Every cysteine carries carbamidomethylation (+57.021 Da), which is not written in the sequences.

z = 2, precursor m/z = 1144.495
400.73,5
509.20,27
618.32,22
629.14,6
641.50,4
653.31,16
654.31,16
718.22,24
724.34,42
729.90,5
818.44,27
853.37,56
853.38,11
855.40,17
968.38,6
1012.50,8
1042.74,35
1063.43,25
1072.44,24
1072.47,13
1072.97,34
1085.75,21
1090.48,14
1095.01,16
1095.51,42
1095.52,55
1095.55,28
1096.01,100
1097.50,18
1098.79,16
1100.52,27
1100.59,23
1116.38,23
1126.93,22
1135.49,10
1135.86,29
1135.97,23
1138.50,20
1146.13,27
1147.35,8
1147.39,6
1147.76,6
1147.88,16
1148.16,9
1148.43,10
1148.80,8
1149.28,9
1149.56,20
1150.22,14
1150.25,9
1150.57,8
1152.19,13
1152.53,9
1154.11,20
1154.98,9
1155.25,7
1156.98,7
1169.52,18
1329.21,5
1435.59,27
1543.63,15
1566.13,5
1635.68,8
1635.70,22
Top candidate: SGGSGHAVAEPAS(ph)PEQELDQNK, probable
PTMs: phosphorylation on S13 | Calculated mass: 2286.9754 Da | From protein: Proliferation marker protein Ki-67 (MKI67, P46013) | Position in protein: 296-317 | Protein's organism: Homo sapiens | Residues the ladder does not order: S1-G2, G3-V8, P11-S13, P14-K22
Assigned peaks:
mz,ion
653.31,b8
724.34,b9
853.38,b10
1072.47,y20^2+
1090.48,b13-H3PO4
1095.51,precursor-H3PO4^2+
1096.01,precursor-H3PO4^2+ 13C
1100.52,y9
1135.49,precursor-H2O^2+
1135.97,precursor-NH3^2+
1169.52,y10-H3PO4
1435.59,y12
1635.70,y14

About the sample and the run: The biological material was derived from Homo sapiens. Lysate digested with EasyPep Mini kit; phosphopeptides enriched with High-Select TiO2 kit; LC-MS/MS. Recorded for this sample: strain: HEK293T; material: cell lysate; extract: TiO2 phosphopeptide enrichment. Proteolytic enzyme: trypsin.